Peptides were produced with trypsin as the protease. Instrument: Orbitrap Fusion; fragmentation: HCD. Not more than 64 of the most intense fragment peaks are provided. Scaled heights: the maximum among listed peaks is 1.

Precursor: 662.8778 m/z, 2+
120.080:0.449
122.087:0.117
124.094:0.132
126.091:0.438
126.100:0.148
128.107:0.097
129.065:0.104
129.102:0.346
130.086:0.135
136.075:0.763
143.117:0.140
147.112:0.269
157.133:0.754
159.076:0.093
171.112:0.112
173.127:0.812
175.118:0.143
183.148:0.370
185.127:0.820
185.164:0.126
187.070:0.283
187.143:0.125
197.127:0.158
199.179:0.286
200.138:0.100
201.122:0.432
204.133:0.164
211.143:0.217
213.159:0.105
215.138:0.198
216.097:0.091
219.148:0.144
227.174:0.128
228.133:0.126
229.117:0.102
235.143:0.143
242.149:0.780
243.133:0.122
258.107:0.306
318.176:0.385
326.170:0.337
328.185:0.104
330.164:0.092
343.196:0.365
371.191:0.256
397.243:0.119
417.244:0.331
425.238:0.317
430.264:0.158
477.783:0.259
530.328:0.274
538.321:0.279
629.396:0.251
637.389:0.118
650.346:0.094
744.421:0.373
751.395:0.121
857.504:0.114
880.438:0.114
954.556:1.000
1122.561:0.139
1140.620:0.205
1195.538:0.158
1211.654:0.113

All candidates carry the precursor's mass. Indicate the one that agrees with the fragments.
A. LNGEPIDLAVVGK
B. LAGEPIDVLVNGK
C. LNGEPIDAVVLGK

B - LAGEPIDVLVNGK. Matched ions (b and y): 4 for A, 15 for B and 4 for C.

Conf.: firm, 99%
Peaks accounted for: y1-H2O at 129.102 | y1-NH3 at 130.086 | y1 at 147.112 | a2 at 157.133 | b2 at 185.127 | y2 at 204.133 | b3 at 242.149 | internal-AGE at 258.107 | y3 at 318.176 | internal-PID at 326.170 | internal-IDV at 328.185 | a4 at 343.196 | b4 at 371.191 | y4 at 417.244 | internal-PIDV at 425.238 | y9 2+ at 477.783 | y5 at 530.328 | internal-PIDVL at 538.321 | y6 at 629.396 | internal-PIDVLV at 637.389 | y7 at 744.421 | y8 at 857.504 | y9 at 954.556 | y11 at 1140.620 | y12 at 1211.654